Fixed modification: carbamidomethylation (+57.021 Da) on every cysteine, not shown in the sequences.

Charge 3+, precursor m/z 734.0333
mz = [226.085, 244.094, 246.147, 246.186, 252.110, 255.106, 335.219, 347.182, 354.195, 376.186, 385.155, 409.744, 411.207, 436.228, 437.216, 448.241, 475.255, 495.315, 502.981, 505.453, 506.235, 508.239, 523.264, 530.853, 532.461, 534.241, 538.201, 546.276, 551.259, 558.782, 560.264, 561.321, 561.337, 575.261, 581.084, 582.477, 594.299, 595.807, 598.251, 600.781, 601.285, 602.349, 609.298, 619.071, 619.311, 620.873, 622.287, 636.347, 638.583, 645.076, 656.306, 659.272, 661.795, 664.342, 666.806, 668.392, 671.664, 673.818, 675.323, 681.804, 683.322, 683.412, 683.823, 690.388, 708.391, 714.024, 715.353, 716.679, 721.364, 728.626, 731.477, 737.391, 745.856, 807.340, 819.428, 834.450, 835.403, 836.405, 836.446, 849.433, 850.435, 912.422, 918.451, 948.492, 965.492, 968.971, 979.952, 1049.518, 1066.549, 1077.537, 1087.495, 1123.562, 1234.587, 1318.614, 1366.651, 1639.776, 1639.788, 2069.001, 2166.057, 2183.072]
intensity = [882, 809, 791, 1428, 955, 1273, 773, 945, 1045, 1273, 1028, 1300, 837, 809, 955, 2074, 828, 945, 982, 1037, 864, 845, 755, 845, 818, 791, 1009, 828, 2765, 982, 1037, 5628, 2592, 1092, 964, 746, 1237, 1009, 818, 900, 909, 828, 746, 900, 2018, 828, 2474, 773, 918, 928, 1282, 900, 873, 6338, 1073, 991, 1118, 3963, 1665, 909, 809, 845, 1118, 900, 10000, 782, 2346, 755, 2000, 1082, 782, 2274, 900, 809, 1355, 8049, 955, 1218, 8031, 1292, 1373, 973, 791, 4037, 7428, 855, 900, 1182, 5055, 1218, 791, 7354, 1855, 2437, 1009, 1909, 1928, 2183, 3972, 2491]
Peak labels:
y2+ 246.186
y4+ 448.241
y5+ 561.321
y6+ 708.391
y7+ 836.446
y8+ 965.492
y9+ 1066.549
y10+ 1123.562
y12+ 1366.651
y12++ 683.823
b4+ 437.216
b5+ 551.259
b6+ 664.342
b8+ 834.450
b9+ 948.492
b10+ 1077.537
b15+ 1639.776
y6-H2O+ 690.388
y7-NH3+ 819.428
y9-NH3+ 1049.518
y11-H2O+ 1234.587
y12-NH3++ 675.323
y19-H2O+ 2069.001
b11-H2O++ 558.782
b12-H2O++ 609.298
b13-H2O++ 673.818
b18-H2O++ 968.971
a5+ 523.264
a6+ 636.347
int NE-H2O 226.085
int NE 244.094
int HN 252.110
int FID 376.186
int HNIA 436.228
Likeliest peptide: LGEHNIAVNEGTEQFIDSVK - 0.99
Molecular formula: C95H150N26O34
Monoisotopic mass: 2199.0808 Da
Cleavages seen: 13 of 19

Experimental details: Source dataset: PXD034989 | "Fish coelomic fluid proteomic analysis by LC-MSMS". The digestion used trypsin. Tandem mass spectra were obtained on timsTOF Pro.